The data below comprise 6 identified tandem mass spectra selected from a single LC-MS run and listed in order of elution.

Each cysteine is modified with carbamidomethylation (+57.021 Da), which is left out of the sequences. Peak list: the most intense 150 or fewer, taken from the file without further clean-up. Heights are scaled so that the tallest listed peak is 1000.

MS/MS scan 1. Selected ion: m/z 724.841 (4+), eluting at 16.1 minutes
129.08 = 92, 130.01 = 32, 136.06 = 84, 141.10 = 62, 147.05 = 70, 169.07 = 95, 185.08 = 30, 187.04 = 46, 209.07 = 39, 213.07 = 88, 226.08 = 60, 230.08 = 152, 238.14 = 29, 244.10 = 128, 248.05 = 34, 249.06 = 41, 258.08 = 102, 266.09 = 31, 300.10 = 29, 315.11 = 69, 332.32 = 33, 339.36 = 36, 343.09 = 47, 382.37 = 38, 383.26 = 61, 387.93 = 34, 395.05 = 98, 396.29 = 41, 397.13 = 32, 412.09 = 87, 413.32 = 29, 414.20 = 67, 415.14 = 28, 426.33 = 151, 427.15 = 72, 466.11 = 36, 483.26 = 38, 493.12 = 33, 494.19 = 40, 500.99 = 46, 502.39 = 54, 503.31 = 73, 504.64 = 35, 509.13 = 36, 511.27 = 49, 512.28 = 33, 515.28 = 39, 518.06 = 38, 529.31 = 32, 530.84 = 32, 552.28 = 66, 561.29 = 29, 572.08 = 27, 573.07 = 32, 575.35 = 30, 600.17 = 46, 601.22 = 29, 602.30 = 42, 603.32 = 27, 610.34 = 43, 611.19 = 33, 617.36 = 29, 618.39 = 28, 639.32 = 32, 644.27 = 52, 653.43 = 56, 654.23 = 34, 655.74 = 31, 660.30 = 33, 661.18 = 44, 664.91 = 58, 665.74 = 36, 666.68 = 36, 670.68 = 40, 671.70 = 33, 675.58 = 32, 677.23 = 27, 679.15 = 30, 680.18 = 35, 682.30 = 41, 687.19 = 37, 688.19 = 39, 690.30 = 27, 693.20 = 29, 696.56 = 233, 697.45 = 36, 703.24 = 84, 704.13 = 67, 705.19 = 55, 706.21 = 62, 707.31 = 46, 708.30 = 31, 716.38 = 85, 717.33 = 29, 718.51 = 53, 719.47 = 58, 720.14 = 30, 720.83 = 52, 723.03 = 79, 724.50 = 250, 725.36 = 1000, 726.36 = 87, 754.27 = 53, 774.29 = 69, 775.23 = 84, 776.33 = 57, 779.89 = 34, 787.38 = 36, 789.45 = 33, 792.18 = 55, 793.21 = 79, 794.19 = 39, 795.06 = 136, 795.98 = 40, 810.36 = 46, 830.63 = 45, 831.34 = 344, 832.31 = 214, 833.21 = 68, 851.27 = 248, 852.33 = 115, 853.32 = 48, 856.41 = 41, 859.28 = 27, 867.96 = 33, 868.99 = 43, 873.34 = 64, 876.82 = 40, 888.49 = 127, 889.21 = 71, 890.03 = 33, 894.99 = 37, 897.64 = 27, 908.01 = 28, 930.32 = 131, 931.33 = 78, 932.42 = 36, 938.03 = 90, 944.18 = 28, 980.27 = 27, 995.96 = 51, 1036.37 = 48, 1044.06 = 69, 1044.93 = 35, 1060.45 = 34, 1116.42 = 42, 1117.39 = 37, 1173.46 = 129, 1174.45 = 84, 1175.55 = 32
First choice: QHKDTLSPDVDSEDADYEPPKDAPVK
How sure: very high, 98%
Calculated monoisotopic mass: 2895.3410 Da; Species: Drosophila melanogaster
Annotation: 136.06 is immonium Y, 147.05 is y1, 238.14 is a2, 266.09 is b2, 343.09 is y3, 414.20 is y4, 426.33 is y8^2, 509.13 is b4, 529.31 is y5, 610.34 is b5, 696.56 is y19^3, 787.38 is y14^2, 810.36 is b7, 831.34 is y15^2, 851.27 is y8, 852.33 is y8 isotope, 888.49 is y16^2, 938.03 is y17^2, 1044.06 is y19^2

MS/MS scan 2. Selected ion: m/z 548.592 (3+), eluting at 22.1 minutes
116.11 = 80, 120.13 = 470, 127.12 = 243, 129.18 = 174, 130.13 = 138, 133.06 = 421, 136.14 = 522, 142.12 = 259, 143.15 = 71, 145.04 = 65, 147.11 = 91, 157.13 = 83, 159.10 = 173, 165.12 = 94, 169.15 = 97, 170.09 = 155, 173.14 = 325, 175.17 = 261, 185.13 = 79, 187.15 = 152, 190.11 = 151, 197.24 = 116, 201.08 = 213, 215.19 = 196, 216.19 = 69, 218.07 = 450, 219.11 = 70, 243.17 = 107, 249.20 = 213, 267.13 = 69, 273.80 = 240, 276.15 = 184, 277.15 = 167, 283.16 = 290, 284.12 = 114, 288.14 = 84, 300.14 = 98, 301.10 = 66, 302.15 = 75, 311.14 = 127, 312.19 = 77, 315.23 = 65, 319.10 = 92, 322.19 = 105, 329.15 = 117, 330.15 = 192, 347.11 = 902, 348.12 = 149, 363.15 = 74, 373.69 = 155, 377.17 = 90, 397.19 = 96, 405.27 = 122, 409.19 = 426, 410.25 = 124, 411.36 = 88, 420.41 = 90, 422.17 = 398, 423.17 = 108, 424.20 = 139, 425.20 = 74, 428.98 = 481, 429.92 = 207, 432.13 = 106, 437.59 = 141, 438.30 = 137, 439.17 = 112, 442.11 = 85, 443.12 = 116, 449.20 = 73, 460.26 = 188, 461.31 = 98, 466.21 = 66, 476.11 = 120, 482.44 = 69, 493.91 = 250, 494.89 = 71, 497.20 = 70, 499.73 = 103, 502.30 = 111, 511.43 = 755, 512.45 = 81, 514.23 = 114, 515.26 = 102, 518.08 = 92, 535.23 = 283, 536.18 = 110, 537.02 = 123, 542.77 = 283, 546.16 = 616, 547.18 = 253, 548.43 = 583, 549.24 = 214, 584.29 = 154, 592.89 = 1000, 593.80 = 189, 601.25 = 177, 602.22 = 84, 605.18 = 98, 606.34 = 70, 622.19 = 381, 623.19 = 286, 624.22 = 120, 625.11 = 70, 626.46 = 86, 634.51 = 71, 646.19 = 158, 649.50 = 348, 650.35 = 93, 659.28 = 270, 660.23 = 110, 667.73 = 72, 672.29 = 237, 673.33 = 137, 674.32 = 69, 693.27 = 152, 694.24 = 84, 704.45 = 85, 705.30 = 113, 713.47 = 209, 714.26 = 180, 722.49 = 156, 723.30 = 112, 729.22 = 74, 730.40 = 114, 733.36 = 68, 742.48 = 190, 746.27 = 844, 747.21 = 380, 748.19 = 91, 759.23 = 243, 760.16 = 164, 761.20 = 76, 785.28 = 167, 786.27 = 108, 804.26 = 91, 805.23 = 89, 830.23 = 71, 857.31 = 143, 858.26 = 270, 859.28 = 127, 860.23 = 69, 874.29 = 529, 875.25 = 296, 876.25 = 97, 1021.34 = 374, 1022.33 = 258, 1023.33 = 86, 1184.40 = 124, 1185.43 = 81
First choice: CGEIYFQSLHSFR
How sure: very high, 99%
Calculated monoisotopic mass: 1642.7562 Da; Species: Drosophila melanogaster
Annotation: 120.13 is immonium F, 133.06 is a1, 136.14 is immonium Y, 175.17 is y1, 218.07 is b2, 319.10 is a3, 322.19 is y2, 347.11 is b3, 373.69 is y6^2, 409.19 is y3, 410.25 is y3 isotope, 437.59 is y7^2, 442.11 is b4-H2O, 511.43 is y8^2, 542.77 is precursor-H2O^3, 546.16 is y4, 547.18 is y4 isotope, 592.89 is y9^2, 605.18 is b5-H2O, 649.50 is y10^2, 659.28 is y5, 660.23 is y5 isotope, 733.36 is y12-H2O^2, 742.48 is y12^2, 746.27 is y6, 747.21 is y6 isotope, 874.29 is y7, 875.25 is y7 isotope, 1021.34 is y8, 1022.33 is y8 isotope, 1184.40 is y9, 1185.43 is y9 isotope

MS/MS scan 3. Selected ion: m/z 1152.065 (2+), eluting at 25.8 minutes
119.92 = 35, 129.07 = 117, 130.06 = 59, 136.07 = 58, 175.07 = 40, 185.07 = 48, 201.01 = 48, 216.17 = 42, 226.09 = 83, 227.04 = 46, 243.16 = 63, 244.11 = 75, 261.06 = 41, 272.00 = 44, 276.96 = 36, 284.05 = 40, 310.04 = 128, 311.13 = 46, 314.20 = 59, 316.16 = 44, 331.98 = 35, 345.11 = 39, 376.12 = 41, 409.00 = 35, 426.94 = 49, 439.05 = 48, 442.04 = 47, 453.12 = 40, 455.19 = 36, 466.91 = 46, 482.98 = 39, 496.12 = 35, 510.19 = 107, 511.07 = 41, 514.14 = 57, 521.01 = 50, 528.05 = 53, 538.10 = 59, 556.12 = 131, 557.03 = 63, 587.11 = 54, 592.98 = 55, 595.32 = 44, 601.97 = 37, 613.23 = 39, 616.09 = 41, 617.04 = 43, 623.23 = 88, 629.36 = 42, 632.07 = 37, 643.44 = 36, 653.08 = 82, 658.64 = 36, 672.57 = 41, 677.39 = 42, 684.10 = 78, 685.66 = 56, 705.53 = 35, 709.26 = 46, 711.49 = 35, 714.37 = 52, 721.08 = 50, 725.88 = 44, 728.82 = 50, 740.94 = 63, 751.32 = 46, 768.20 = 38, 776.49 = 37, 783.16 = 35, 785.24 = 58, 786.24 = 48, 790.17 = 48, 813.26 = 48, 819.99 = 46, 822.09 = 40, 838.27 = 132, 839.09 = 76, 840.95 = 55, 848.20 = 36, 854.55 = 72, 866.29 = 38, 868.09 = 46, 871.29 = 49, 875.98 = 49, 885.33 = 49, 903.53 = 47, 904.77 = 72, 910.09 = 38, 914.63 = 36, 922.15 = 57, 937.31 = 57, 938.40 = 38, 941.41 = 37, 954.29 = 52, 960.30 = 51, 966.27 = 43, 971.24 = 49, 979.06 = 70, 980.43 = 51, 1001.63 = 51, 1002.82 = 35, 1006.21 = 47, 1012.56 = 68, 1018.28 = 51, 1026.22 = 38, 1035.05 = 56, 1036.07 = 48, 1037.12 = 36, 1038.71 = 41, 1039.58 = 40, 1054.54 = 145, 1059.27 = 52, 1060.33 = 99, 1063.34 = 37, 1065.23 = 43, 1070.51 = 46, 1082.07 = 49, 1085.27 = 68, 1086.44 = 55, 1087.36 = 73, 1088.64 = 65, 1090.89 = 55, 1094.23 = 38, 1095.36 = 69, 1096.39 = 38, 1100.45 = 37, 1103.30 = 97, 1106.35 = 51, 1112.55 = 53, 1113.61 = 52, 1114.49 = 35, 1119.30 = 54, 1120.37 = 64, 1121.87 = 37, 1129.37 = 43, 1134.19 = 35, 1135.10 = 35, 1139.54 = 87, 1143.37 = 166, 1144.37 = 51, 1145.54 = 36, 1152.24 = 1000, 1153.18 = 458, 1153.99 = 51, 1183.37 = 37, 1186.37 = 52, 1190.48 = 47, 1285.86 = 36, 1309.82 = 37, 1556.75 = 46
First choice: LANKEQEFQDYVSQIAEYK
How sure: very high, 99%
Calculated monoisotopic mass: 2302.1117 Da; Species: Drosophila melanogaster
Annotation: 119.92 is immonium F, 136.07 is immonium Y, 185.07 is b2, 310.04 is y2, 439.05 is y3, 510.19 is y4, 511.07 is y4 isotope, 556.12 is b5, 557.03 is b5 isotope, 623.23 is y5, 751.32 is y6, 813.26 is b7, 838.27 is y7, 839.09 is y7 isotope, 937.31 is y8, 938.40 is y8 isotope, 960.30 is b8, 1060.33 is y17^2 or a9, 1095.36 is y18^2, 1100.45 is y9

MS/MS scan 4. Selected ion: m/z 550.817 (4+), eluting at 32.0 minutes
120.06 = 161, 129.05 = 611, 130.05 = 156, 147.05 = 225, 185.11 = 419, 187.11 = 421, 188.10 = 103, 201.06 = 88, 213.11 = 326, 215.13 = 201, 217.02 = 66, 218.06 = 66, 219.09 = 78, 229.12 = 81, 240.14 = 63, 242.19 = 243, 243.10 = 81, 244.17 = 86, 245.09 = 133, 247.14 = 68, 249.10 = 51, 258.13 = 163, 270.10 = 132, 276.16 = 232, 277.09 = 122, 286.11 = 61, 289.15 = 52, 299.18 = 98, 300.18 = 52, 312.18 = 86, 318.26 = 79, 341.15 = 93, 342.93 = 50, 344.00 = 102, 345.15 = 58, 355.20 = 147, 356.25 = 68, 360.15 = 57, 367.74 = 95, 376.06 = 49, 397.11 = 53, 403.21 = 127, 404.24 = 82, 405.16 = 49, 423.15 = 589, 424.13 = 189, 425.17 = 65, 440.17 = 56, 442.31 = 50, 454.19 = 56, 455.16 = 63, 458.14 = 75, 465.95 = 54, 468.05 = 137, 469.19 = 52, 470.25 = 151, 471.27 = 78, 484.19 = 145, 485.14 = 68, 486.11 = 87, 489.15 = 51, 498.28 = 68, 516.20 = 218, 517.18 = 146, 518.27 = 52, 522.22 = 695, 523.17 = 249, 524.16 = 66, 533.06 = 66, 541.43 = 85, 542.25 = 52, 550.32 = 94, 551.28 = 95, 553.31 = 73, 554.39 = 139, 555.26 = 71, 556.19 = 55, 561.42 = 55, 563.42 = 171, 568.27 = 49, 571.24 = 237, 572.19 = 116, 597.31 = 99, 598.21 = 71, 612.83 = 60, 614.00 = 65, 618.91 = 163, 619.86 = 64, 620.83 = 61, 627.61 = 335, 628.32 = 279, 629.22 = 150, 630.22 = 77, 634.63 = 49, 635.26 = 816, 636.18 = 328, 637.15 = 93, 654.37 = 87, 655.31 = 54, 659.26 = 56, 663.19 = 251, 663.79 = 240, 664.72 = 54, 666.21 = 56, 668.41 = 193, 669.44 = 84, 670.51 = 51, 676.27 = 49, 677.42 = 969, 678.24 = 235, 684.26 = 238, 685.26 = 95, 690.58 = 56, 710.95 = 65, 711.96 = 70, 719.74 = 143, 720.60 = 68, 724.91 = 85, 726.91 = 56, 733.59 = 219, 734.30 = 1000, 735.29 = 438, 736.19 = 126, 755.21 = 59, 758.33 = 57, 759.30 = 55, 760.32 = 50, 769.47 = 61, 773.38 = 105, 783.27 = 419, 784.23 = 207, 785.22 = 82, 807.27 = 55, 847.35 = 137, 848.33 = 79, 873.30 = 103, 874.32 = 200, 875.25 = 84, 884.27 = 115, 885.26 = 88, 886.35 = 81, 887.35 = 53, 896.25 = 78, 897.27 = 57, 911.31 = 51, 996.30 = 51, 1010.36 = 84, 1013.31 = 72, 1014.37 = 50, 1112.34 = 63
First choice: LKIDTPDKVDEVIVLVFEK
How sure: very high, 99%
Calculated monoisotopic mass: 2199.2402 Da; Species: Drosophila melanogaster
Annotation: 120.06 is immonium F, 129.05 is y1-H2O, 147.05 is y1, 242.19 is b2, 276.16 is y2, 355.20 is b3, 423.15 is y3, 424.13 is y3 isotope, 470.25 is b4, 522.22 is y4, 523.17 is y4 isotope, 553.31 is b5-H2O, 563.42 is b10^2, 571.24 is b5, 572.19 is b5 isotope, 627.61 is b11^2, 635.26 is y5, 636.18 is y5 isotope, 668.41 is b6 or b12-H2O^2, 677.42 is b12^2, 734.30 is y6, 735.29 is y6 isotope, 783.27 is b7 or b14^2, 847.35 is y7, 848.33 is y7 isotope, 911.31 is b8

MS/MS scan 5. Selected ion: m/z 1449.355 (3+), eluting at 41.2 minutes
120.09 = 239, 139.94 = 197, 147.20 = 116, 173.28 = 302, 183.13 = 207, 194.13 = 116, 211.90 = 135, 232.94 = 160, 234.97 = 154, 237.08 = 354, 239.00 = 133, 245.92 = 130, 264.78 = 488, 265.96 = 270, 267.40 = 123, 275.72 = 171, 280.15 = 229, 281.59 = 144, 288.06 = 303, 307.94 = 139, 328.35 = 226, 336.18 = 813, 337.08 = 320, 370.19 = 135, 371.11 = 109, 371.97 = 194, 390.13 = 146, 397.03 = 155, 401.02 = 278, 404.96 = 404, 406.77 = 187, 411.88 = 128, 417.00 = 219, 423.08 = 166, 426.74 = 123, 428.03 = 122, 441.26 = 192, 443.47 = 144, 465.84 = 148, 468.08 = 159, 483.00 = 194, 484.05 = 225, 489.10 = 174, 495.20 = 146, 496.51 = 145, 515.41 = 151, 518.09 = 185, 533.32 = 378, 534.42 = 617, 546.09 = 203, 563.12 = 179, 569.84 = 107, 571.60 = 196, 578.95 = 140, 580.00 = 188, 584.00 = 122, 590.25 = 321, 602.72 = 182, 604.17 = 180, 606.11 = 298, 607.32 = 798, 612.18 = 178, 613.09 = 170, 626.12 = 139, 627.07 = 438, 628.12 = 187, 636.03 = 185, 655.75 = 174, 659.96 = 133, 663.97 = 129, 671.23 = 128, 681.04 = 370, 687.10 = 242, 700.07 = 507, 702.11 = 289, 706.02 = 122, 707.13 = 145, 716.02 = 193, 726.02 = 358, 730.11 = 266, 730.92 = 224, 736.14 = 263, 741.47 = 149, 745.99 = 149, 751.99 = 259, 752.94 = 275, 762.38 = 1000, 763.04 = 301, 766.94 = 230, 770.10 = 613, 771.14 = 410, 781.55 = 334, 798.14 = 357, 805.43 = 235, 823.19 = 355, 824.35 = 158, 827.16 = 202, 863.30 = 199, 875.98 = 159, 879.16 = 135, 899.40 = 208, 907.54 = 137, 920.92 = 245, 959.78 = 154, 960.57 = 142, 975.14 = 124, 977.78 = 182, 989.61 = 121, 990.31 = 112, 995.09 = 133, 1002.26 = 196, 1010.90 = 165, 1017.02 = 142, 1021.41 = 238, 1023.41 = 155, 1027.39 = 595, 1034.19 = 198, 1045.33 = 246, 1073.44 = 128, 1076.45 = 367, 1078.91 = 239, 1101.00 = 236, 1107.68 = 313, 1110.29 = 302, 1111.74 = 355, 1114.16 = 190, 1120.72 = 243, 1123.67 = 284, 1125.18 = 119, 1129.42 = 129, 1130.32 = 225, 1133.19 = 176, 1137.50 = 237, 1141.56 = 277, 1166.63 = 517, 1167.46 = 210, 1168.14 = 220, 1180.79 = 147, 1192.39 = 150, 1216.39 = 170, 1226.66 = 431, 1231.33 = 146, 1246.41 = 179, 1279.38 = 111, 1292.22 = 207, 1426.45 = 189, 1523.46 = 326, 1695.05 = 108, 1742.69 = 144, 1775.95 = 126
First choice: TYAFSEAPLSTIDVPFRNPSDADAWAPFLETLTDAEMEK
How sure: high, 90%
Calculated monoisotopic mass: 4345.0413 Da; Species: Drosophila melanogaster
Annotation: 120.09 is immonium F, 237.08 is a2, 264.78 is b2, 307.94 is a3, 336.18 is b3, 483.00 is b4, 518.09 is y4-H2O, 607.32 is y5, 762.38 is y13^2, 770.10 is b7, 823.19 is y7, 824.35 is y7 isotope, 1166.63 is y10, 1167.46 is y10 isotope, 1279.38 is y11, 1426.45 is y12, 1523.46 is y13

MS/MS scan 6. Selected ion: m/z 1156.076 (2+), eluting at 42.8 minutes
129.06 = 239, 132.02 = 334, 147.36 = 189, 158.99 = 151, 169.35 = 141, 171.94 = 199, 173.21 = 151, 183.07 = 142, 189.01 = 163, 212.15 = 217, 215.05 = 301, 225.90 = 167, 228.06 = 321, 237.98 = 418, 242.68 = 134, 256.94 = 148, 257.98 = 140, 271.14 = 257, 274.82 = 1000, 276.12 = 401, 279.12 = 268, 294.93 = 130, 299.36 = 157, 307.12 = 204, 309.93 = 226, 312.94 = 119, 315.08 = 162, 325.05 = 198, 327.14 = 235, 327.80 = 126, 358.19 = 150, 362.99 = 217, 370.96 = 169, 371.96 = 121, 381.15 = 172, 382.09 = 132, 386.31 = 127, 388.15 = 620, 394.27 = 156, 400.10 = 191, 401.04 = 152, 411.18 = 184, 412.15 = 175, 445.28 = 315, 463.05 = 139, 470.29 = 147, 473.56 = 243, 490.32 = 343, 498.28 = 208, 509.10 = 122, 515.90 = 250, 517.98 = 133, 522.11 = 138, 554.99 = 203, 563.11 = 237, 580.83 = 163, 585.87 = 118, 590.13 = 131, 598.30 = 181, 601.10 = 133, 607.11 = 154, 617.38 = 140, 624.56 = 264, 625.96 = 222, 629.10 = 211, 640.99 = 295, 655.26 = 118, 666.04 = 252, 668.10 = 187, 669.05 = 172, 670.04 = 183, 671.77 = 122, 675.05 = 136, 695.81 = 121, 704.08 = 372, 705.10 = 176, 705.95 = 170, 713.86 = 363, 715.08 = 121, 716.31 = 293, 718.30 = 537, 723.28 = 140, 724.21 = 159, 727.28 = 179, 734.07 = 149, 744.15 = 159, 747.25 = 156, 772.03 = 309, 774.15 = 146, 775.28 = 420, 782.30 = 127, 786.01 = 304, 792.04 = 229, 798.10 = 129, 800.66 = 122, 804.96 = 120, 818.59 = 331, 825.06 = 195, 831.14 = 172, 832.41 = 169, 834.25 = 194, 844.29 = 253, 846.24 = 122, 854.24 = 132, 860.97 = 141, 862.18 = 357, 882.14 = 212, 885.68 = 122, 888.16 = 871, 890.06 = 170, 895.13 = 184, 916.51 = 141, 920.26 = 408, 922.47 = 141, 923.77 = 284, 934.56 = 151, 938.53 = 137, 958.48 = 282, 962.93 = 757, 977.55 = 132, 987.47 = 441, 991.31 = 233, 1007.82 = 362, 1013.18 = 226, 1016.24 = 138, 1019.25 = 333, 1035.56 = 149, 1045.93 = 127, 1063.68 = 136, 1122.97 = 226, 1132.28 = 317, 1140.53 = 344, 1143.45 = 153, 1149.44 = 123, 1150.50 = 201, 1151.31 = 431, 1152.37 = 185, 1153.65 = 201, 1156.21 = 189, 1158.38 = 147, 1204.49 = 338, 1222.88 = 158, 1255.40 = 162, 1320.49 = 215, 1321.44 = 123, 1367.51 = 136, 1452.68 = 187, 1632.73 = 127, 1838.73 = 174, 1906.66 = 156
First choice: NCLPLDFMGLYVLAGLETER
How sure: very high, 98%
Calculated monoisotopic mass: 2310.1388 Da; Species: Drosophila melanogaster
Annotation: 256.94 is b2-H2O, 274.82 is b2, 370.96 is b3-NH3, 388.15 is b3, 598.30 is b5, 704.08 is y6, 705.10 is y6 isotope, 775.28 is y7, 888.16 is y8, 962.93 is y17^2, 987.47 is y9, 991.31 is b8, 1019.25 is y18^2, 1143.45 is b10-H2O, 1150.50 is y10, 1320.49 is y12, 1321.44 is y12 isotope

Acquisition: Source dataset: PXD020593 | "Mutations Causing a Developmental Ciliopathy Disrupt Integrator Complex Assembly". Species listed for the study: Drosophila melanogaster and Homo sapiens. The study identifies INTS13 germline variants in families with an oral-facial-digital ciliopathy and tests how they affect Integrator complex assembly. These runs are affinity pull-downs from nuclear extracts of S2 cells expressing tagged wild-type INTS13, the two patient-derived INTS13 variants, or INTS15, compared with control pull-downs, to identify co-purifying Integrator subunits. Sample details: strain: S2. Cleaved with trypsin. Instrument | Orbitrap Fusion. The fragment scans are low resolution (about ±0.5 m/z).